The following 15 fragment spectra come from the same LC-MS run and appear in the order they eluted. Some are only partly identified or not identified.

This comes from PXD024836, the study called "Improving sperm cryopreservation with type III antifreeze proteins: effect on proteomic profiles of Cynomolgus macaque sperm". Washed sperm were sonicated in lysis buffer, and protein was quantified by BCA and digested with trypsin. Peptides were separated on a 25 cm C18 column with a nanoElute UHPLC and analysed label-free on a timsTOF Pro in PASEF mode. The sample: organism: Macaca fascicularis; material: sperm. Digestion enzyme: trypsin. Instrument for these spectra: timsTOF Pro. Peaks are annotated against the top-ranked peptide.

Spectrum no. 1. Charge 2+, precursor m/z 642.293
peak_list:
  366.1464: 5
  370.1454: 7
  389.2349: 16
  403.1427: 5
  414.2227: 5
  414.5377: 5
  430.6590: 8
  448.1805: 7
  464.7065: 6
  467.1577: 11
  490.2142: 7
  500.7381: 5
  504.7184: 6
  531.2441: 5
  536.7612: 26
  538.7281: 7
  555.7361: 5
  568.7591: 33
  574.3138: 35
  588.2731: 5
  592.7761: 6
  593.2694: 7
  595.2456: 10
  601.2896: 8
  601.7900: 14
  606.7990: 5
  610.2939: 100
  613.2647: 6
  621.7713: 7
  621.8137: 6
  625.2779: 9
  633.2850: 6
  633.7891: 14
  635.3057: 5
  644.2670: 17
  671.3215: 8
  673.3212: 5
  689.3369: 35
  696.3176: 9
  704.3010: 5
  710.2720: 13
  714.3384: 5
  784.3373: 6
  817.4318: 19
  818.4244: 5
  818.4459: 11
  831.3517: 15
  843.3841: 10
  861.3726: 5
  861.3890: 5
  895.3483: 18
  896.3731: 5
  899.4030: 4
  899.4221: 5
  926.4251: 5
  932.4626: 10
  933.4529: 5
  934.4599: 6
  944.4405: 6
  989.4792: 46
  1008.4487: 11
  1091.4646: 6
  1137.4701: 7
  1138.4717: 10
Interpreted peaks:
389.2349	y3
574.3138	y5
689.3369	y6
817.4318	y7
932.4626	y8
989.4792	y9
568.7591	y10++
467.1577	b4
595.2456	b5
710.2720	b6
895.3483	b8
448.1805	b8++
1008.4487	b9
504.7184	b9++
1137.4701	b10
671.3215	y6-H2O
536.7612	y10-CH4SO++
831.3517	b8-CH4SO
944.4405	b9-CH4SO
610.2939	parent-CH4SO++
633.2850	parent-H2O++
633.7891	parent-NH3++
Putative IDs:
1. FM[Oxidation]GDKDGQLEK 99%
PTMs: oxidation on M2
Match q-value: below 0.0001
Residues whose order the peaks leave open: G7-Q8

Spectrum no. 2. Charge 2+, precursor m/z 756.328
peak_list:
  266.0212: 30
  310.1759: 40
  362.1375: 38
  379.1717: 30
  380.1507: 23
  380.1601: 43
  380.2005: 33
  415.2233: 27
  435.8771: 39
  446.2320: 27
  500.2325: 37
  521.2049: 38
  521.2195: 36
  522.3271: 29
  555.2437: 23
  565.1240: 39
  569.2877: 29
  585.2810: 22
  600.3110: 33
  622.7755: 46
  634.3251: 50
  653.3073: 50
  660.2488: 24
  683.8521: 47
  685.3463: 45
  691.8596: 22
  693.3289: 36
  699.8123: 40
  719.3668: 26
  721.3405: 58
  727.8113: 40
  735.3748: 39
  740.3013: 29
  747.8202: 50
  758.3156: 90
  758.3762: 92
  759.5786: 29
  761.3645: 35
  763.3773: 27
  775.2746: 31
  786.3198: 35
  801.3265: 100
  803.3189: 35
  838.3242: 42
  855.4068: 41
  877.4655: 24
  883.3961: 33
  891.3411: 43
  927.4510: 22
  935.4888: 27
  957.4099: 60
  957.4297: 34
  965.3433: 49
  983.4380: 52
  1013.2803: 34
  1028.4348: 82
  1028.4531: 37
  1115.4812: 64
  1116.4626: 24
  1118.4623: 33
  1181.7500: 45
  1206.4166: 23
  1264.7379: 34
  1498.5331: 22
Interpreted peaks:
801.3265	y7
957.4297	y9
1028.4531	y10
1115.4812	y11
727.8113	y15++
555.2437	b7
379.1717	b5-H2O
380.1601	b5-NH3
693.3289	b9-H2O
747.8202	parent-NH3++
Putative IDs:
1. GPNGASAGVAAQHSQC[Carbamidomethyl] 90%
PTMs: carbamidomethylation on C16
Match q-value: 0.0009
Residues whose order the peaks leave open: P2-A5, G8-V9, A10-C16

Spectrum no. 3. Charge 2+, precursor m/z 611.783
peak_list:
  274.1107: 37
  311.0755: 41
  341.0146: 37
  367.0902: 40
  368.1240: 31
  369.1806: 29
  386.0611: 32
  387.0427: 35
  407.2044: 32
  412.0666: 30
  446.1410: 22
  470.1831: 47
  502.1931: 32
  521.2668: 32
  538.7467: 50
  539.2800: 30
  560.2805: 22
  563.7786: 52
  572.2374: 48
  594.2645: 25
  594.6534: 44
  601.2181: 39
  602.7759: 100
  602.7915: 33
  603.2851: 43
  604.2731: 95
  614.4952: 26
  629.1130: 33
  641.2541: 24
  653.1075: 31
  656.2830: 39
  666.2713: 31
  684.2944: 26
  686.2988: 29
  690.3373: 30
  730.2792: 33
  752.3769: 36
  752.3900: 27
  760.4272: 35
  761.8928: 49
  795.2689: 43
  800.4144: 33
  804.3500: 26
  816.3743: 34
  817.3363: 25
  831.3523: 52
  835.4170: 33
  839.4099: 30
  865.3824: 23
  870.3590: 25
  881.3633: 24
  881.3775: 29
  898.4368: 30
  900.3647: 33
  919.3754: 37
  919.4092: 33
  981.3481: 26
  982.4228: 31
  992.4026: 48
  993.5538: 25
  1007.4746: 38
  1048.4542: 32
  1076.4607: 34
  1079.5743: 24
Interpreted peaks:
539.2800	y5
752.3900	y7
1007.4746	y10
684.2944	b7
831.3523	b8
1076.4607	b11
521.2668	y5-H2O
538.7467	y11-H2O++
602.7759	parent-H2O++
Putative IDs:
1. QSE[Dehydrated]GSNVFSGTK 65%
2. QSEGS[Dehydrated]NVFSGTK 15%
3. QS[Dehydrated]EGSNVFSGTK 10%
4. something unlisted 10%
The doubt is over which residue is modified.

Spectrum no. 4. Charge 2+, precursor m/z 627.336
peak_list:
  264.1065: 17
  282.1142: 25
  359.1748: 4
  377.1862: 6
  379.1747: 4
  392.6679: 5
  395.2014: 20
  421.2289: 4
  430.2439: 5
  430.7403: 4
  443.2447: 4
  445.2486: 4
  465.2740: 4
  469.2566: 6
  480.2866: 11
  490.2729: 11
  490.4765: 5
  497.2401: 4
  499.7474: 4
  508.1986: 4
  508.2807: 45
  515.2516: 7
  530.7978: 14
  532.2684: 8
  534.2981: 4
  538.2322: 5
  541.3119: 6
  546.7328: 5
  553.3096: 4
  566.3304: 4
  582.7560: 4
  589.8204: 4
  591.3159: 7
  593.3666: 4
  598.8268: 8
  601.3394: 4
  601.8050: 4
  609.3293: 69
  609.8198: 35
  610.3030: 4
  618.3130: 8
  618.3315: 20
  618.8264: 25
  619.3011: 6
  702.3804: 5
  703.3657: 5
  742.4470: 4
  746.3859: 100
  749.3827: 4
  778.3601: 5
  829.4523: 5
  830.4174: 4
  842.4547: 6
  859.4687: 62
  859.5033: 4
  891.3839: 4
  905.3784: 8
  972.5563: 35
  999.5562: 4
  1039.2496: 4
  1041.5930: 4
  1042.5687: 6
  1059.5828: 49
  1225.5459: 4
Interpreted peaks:
609.3293	y5
972.5563	y8
1059.5828	y9
598.8268	y10++
282.1142	b3
395.2014	b4
508.2807	b5
746.3859	b7
859.4687	b8
430.2439	b8++
591.3159	y5-H2O
842.4547	y7-NH3
1041.5930	y9-H2O
1042.5687	y9-NH3
589.8204	y10-H2O++
264.1065	b3-H2O
377.1862	b4-H2O
490.2729	b5-H2O
421.2289	b8-H2O++
480.2866	a5
618.3315	parent-H2O++
618.8264	parent-NH3++
465.2740	int(LLHT)
Putative IDs:
1. GHSLLHTLYGR 99%
PTMs: none
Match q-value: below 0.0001
Residues whose order the peaks leave open: Y9-R11

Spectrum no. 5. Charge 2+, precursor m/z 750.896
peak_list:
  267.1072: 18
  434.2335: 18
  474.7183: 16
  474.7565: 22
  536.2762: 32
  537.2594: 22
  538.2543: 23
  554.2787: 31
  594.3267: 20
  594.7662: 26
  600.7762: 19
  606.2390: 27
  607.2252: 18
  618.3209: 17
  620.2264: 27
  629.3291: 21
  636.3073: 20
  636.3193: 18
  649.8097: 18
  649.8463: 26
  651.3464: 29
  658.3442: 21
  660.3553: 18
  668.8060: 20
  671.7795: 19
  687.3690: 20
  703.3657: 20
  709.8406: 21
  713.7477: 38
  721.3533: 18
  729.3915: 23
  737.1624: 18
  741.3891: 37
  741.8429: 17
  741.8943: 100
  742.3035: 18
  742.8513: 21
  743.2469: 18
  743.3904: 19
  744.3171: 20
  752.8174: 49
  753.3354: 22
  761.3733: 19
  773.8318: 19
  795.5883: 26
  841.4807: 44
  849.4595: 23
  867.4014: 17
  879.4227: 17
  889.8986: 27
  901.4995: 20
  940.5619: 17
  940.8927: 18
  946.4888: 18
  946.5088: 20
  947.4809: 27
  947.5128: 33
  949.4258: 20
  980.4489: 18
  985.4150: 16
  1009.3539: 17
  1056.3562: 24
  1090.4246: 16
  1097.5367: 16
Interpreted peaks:
594.3267	y5
849.4595	y8
946.5088	y9
651.3464	b6
629.3291	y12-NH3++
536.2762	b5-H2O
537.2594	b5-NH3
741.3891	parent-H2O++
741.8943	parent-NH3++
947.5128	y9 M+1
Putative IDs:
1. QPSLQPPASPQPPR at M+1 35%
2. something unlisted 65%

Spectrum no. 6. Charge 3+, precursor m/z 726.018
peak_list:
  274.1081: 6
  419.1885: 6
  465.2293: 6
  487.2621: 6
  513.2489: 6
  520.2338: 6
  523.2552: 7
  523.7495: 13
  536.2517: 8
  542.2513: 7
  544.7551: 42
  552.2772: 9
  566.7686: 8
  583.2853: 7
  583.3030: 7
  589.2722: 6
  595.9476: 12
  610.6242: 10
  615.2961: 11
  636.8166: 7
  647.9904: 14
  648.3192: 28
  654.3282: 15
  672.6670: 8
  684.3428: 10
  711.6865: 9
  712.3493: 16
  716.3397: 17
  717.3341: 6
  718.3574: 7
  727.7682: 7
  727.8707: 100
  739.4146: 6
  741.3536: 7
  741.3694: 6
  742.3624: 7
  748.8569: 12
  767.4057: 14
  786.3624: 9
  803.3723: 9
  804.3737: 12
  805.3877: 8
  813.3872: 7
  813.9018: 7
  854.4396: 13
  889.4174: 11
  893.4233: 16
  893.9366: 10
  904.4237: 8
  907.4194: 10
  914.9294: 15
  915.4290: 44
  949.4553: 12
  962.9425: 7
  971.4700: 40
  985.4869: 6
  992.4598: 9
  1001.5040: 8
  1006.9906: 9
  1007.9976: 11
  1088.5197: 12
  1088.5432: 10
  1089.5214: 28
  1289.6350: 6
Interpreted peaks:
615.2961	y4
716.3397	y5
803.3723	y6
904.4237	y7
1088.5197	y9
544.7551	y9++
748.8569	y13++
914.9294	y16++
971.4700	y17++
1006.9906	y18++
552.2772	b5
1001.5040	b9
1088.5432	b10
636.8166	b12++
804.3737	y14-NH3++
536.2517	b10-NH3++
Putative IDs:
1. YALGFQHALSPSTSTC[Carbamidomethyl]K[Carbamyl]HK 75%
2. YALGFQHALSPSTSTC[Carbamidomethyl]KHK[Carbamyl] 15%
The doubt is over which residue is modified.

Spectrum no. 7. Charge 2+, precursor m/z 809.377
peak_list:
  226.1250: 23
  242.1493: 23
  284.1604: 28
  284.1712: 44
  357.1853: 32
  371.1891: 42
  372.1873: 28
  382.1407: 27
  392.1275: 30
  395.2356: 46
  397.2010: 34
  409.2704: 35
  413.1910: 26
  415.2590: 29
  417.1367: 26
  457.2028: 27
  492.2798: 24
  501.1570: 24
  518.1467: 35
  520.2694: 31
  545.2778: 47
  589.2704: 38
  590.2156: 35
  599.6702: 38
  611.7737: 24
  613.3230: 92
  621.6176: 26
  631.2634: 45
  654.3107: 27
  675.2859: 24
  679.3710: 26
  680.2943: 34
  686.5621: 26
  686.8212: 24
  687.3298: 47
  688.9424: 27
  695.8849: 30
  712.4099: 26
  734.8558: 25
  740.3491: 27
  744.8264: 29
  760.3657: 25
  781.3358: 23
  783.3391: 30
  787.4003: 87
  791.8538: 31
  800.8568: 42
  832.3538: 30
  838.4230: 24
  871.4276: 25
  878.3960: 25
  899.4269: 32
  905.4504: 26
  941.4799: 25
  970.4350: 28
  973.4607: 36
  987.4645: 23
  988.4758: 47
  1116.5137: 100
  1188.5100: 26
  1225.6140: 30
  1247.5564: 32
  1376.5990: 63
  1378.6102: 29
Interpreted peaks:
284.1712	y2
545.2778	y4
787.4003	y6
987.4645	y8
1116.5137	y9
1247.5564	y10
1376.5990	y11
242.1493	b2
371.1891	b3
631.2634	b5
899.4269	y7-NH3
680.2943	y11-NH3++
800.8568	parent-NH3++
Putative IDs:
1. IQEMEAELENFHK 99%
PTMs: none
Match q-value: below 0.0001
Residues whose order the peaks leave open: I1-Q2, A6-E7, L8-E9, N10-F11, H12-K13

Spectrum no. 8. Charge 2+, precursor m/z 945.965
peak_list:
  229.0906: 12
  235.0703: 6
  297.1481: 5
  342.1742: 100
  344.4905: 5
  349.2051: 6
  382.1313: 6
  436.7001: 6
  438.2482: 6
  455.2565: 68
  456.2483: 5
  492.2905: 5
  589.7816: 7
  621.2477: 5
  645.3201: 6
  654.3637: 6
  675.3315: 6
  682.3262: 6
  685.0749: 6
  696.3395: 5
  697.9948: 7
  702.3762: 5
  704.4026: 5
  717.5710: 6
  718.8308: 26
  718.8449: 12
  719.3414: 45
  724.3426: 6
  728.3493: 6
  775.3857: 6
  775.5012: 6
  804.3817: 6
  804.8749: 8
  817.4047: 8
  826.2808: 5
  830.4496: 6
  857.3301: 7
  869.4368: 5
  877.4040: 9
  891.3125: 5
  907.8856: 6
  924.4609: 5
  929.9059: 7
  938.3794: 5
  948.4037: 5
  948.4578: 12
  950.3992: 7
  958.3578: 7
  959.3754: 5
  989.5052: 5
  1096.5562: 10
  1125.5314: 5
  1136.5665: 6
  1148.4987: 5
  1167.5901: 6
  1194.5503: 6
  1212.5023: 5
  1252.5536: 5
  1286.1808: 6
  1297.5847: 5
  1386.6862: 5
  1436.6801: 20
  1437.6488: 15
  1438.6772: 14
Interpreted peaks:
1096.5562	y10
1167.5901	y11
1436.6801	y14
718.8449	y14++
775.3857	y15++
229.0906	b2
342.1742	b3
455.2565	b4
1136.5665	b11
1386.6862	b13
Putative IDs:
1. NNLLPN[Deamidated]GAEVLSYSEAAK 25%
2. something unlisted 75%

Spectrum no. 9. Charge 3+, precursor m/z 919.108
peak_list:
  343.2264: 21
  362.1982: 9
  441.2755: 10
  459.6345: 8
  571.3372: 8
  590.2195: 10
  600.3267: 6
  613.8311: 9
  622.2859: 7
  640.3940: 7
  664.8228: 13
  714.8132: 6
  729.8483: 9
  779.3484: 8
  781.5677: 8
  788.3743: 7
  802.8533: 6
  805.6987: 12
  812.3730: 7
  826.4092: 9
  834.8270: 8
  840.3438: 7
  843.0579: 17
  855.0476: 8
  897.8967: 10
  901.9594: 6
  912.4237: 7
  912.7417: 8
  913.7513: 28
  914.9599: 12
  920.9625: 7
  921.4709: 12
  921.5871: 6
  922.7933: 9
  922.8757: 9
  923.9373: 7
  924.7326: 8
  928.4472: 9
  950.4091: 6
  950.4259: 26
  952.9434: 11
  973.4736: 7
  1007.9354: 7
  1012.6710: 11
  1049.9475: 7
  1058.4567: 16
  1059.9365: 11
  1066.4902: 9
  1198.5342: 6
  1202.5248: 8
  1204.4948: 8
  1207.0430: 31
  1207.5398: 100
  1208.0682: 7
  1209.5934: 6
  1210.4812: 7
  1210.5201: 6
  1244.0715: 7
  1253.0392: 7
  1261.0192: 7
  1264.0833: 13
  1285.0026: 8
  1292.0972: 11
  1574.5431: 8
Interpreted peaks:
812.3730	y6
950.4259	y15++
1007.9354	y16++
1058.4567	y17++
1207.0430	y20++
343.2264	b3
640.3940	b6
914.9599	b16++
1049.9475	y17-NH3++
1198.5342	y20-NH3++
Putative IDs:
1. TKIPSITDPNFINNC[Carbamidomethyl]LDAHNEWR 90%
PTMs: carbamidomethylation on C15
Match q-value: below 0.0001
Residues whose order the peaks leave open: T1-I3, P4-I6, P9-L16, A18-R23

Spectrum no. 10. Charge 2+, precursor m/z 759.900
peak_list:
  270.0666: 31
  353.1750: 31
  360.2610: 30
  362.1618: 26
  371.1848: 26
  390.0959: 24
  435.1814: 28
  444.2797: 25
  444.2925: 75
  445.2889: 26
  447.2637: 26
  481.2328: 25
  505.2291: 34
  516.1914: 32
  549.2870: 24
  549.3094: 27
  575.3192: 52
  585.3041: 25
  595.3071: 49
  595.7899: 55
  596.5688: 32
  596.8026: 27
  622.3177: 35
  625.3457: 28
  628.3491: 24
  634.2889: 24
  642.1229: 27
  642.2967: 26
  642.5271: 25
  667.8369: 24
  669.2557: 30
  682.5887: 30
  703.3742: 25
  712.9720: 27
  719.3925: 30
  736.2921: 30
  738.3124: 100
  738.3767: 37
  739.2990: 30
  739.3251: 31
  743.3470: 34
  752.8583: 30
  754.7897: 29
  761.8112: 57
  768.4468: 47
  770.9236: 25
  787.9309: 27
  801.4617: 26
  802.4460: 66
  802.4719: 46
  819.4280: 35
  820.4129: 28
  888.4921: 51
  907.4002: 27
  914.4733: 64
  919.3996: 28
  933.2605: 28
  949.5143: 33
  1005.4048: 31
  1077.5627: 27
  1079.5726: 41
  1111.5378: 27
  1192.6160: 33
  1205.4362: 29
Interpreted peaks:
444.2925	y4
802.4719	y7
949.5143	y8
1192.6160	y10
596.8026	y10++
667.8369	y12++
703.3742	y13++
Putative IDs:
1. LAAADQFNIMGIVR 55%
2. something unlisted 45%

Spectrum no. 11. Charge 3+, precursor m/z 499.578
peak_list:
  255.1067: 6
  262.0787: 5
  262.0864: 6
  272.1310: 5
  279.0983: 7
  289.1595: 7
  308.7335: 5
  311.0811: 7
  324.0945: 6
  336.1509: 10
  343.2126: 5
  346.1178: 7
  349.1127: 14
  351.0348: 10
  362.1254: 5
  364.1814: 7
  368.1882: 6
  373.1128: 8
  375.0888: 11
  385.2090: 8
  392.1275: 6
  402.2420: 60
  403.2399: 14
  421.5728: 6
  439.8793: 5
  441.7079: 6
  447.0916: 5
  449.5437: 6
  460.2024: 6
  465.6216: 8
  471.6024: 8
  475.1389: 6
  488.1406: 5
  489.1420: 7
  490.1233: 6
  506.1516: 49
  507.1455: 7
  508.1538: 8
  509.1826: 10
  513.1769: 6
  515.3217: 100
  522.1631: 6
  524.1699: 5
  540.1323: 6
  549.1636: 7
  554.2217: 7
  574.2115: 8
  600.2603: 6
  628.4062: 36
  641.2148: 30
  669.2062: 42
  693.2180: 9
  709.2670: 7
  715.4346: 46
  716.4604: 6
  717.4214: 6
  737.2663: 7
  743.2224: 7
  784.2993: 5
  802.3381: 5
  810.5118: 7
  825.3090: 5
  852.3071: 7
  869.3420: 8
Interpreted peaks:
289.1595	y2
402.2420	y3
515.3217	y4
628.4062	y5
715.4346	y6
262.0864	b2
506.1516	b4
669.2062	b5
869.3420	b7
272.1310	y2-NH3
385.2090	y3-NH3
810.5118	y7-H2O
373.1128	b3-H2O
488.1406	b4-H2O
641.2148	a5
364.1814	int(YLS)
509.1826	int(TEDY)
Putative IDs:
1. C[Carbamidomethyl]TEDYLSLILNR 99%
PTMs: carbamidomethylation on C1
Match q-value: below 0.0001
Residues whose order the peaks leave open: C1-T2, E3-D4, N11-R12

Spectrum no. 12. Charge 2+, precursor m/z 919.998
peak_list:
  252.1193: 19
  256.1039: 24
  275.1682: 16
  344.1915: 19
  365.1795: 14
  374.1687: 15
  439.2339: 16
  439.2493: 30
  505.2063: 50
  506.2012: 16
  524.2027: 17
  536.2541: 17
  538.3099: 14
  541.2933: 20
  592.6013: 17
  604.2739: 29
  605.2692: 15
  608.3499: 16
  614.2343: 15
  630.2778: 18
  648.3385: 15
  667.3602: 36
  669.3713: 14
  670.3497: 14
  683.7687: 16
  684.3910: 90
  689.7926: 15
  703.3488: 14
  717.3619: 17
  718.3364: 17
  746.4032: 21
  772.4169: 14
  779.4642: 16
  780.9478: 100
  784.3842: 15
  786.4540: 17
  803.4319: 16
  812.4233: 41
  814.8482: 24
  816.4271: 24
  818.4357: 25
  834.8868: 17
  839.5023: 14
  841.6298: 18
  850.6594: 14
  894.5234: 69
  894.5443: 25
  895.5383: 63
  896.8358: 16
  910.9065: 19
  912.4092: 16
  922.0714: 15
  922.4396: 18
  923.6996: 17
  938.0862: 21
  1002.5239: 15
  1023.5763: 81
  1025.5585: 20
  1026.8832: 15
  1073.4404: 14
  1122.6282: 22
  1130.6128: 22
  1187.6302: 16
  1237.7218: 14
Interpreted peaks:
684.3910	y7
894.5443	y9
1023.5763	y10
1122.6282	y11
780.9478	y15++
505.2063	b4
604.2739	b5
717.3619	b6
816.4271	b7
667.3602	y7-NH3
439.2493	y9-NH3++
374.1687	int(FPE)
Putative IDs:
1. MFPEVIVEPIPIGQAAK 90%
PTMs: none
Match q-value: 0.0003
Residues whose order the peaks leave open: M1-F2, P3-E4, P9-I10, P11-K17

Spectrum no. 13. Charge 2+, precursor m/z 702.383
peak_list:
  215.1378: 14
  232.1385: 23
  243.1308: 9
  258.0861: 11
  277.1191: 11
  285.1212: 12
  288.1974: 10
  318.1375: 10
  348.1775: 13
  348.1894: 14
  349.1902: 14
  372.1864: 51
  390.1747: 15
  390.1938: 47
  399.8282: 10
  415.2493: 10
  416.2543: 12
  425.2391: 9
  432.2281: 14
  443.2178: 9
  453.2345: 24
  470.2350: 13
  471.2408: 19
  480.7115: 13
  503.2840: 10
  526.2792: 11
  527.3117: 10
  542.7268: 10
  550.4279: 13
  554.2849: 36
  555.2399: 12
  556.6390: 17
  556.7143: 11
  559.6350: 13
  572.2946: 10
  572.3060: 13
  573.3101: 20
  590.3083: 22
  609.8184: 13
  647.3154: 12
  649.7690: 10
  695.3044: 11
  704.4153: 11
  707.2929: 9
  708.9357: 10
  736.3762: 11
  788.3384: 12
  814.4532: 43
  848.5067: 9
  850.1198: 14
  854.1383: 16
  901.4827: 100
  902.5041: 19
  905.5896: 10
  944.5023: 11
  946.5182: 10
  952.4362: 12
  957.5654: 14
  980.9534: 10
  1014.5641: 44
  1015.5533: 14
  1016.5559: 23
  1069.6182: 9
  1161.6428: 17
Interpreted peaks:
232.1385	y2
814.4532	y7
901.4827	y8
1014.5641	y9
1161.6428	y10
243.1308	b2
390.1938	b3
503.2840	b4
590.3083	b5
372.1864	b3-H2O
572.3060	b5-H2O
215.1378	a2
348.1894	int(FLS)
470.2350	int(IPC[Carbamidomethyl]V)
Putative IDs:
1. ELFLSIPC[Carbamidomethyl]VLGR 45%
2. EIFLSIPC[Carbamidomethyl]VLGR 45%
3. something unlisted 10%
These differ only by I and L, which have the same mass.

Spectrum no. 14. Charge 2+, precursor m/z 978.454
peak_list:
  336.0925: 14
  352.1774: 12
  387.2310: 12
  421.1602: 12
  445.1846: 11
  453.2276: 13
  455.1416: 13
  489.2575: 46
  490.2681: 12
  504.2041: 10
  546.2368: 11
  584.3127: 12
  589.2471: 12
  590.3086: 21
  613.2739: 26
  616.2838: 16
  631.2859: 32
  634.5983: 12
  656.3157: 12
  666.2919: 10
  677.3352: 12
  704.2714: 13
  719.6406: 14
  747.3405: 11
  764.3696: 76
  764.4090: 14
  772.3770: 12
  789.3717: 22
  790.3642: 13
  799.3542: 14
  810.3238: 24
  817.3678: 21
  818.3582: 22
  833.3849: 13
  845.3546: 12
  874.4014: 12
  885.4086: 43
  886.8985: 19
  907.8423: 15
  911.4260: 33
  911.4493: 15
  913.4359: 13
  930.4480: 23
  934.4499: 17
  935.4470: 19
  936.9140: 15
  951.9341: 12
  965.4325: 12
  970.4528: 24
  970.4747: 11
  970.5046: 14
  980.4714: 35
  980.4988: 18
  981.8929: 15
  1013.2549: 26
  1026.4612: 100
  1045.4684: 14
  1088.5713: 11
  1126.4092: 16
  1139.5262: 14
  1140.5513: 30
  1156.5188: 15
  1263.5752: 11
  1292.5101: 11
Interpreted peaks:
489.2575	y4
590.3086	y5
677.3352	y6
764.3696	y7
911.4493	y8
1026.4612	y9
1139.5262	y10
885.4086	y15++
631.2859	b6
817.3678	b7
930.4480	b8
1045.4684	b9
747.3405	y7-NH3
833.3849	y14-NH3++
613.2739	b6-H2O
799.3542	b7-H2O
789.3717	a7
445.1846	int(SLED)
Putative IDs:
1. SVSLEDWLDFSSTNVEK 99%
PTMs: none
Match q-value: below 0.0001
Residues whose order the peaks leave open: S1-V2, S3-D6, N14-K17

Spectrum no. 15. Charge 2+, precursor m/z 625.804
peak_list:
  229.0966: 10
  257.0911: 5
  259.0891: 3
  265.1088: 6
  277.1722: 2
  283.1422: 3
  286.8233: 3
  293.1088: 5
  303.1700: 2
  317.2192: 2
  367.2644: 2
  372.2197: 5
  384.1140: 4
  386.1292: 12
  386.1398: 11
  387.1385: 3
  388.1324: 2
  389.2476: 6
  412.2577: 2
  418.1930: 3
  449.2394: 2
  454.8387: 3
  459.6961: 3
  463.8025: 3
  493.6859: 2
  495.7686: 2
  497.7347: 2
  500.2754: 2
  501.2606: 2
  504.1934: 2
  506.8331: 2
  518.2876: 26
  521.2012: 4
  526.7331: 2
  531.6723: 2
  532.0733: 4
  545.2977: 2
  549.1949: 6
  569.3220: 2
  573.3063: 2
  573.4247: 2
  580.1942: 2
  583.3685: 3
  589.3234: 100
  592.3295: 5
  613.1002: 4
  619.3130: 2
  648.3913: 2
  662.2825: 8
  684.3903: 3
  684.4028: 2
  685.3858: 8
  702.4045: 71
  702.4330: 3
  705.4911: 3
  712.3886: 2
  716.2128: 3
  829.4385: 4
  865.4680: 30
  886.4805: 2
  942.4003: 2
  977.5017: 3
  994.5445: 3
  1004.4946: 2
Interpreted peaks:
389.2476	y3
518.2876	y4
589.3234	y5
702.4045	y6
865.4680	y7
257.0911	b2
386.1398	b3
549.1949	b4
662.2825	b5
372.2197	y3-NH3
500.2754	y4-H2O
501.2606	y4-NH3
684.4028	y6-H2O
685.3858	y6-NH3
545.2977	y9-H2O++
229.0966	a2
521.2012	a4
293.1088	int(EY)
Putative IDs:
1. C[Pyro-carbamidomethyl]IEYLAELTR 75%
2. something unlisted 25%